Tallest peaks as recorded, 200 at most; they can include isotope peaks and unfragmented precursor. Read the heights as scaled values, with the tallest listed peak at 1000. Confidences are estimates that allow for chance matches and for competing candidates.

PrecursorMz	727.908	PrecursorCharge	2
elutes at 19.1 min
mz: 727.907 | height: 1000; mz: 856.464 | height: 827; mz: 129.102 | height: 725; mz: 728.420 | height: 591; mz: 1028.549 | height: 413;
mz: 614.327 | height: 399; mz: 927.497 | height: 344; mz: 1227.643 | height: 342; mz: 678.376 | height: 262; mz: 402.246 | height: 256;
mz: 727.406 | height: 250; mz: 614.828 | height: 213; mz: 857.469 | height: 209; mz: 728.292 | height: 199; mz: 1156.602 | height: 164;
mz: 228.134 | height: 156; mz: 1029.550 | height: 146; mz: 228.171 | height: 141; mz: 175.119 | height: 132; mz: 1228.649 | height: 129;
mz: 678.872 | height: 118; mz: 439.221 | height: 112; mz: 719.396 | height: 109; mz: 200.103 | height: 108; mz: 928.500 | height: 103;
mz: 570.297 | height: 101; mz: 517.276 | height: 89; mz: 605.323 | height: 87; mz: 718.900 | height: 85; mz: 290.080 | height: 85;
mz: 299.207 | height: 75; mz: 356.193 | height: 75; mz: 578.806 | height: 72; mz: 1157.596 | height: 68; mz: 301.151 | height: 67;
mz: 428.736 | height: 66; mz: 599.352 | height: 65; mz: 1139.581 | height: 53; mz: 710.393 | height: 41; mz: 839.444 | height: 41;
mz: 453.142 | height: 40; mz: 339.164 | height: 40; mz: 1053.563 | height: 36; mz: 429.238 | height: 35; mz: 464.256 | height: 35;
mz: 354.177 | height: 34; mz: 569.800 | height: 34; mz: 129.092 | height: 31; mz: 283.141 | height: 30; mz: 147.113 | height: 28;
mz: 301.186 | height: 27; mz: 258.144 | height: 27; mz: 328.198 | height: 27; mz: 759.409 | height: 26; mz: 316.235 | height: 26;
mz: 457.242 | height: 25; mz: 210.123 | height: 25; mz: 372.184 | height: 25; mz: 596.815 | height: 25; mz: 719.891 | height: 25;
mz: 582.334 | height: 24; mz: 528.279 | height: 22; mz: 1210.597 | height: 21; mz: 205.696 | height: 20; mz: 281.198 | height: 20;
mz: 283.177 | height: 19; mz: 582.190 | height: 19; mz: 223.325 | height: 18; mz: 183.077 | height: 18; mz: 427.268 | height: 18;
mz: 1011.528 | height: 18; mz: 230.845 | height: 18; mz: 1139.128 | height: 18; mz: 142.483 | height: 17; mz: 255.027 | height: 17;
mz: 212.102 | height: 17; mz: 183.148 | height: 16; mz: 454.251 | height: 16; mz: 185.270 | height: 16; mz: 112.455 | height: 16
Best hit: VKAQTAPNKDVQR
Match probability: 99%
Not ruled out: none found
Monoisotopic mass: 1453.8001 Da | Matched intensity: 72% | Backbone bonds with an ion: 10 of 12 | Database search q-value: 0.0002 | Neutral mass: 1453.801 Da
Labelled peaks: 727.91: precursor++; 856.46: y7+; 1028.55: y9+; 614.33: y11++; 927.50: y8+; 1227.64: y11+; 678.38: y12++; 402.25: y3+; 614.83: y11++ isotope; 857.47: y7+ isotope; 1156.60: y10+; 228.13: internal-VQ; 1029.55: y9+ isotope; 228.17: b2+; 175.12: y1+; 1228.65: y11+ isotope; 678.87: y12++ isotope; 719.40: precursor-NH3++; 200.10: internal-AQ; 928.50: y8+ isotope; 570.30: y10-NH3++; 517.28: y4+; 605.32: y11-H2O++; 718.90: precursor-H2O++; 299.21: b3+; 578.81: y10++; 1157.60: y10+ isotope; 301.15: internal-AQT; 428.74: y7++; 599.35: b6+; 1139.58: y10-NH3+; 839.44: y7-NH3+; 1053.56: b10+; 429.24: y7++ isotope; 464.26: y8++; 569.80: y10-H2O++; 283.14: internal-APN; 328.20: internal-KAQ; 759.41: y6+; 457.24: internal-NKDV; 719.89: precursor-NH3++ isotope; 281.20: b3-H2O+; 427.27: b4+; 1011.53: y9-NH3+; 212.10: internal-PN

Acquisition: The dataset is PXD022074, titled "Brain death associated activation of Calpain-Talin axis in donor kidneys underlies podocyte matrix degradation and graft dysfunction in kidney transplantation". The sample was sourced from Homo sapiens. Sample details: run type: fraction series; material: kidney cortex biopsy, pooled; fraction: gel slice 07. The proteins underwent trypsin digestion. Which instrument? Q Exactive HF.